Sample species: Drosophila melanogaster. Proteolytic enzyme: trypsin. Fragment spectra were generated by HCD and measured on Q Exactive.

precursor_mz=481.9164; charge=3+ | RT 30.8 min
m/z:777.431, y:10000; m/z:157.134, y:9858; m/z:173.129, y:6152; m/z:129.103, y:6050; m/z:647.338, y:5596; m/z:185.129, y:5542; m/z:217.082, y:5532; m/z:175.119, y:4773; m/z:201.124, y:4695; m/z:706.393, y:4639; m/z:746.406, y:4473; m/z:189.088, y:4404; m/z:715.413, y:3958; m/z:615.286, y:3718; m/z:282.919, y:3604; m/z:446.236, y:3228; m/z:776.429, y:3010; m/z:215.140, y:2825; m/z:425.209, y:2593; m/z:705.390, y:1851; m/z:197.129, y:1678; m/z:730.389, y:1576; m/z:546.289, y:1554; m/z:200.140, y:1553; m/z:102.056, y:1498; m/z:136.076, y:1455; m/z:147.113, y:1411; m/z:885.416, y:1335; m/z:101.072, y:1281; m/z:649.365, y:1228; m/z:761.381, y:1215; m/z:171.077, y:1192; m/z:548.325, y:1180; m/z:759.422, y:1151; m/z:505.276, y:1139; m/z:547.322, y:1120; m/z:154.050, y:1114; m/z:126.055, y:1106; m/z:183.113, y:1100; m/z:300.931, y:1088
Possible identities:
#1 RSEGGAGVGNISSPR | 0.90
PTMs: none
Chemical formula: C57H98N22O22
Theoretical neutral mass: 1442.7226 Da
Mass error: +3.3 ppm
Bond coverage: 5 of 14
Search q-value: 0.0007
From protein: Lysine-specific demethylase 5 (Kdm5, Q9VMJ7)
Taxon: Drosophila melanogaster
Precursor neutral mass: 1442.727 Da
Order not fixed by the main ion series: R1-G7, G9-N10, S12-P14
Annotation: 102.056 -> imm. E; 175.119 -> y1; 446.236 -> y4; 615.286 -> b7; 730.389 -> y7; 885.416 -> b10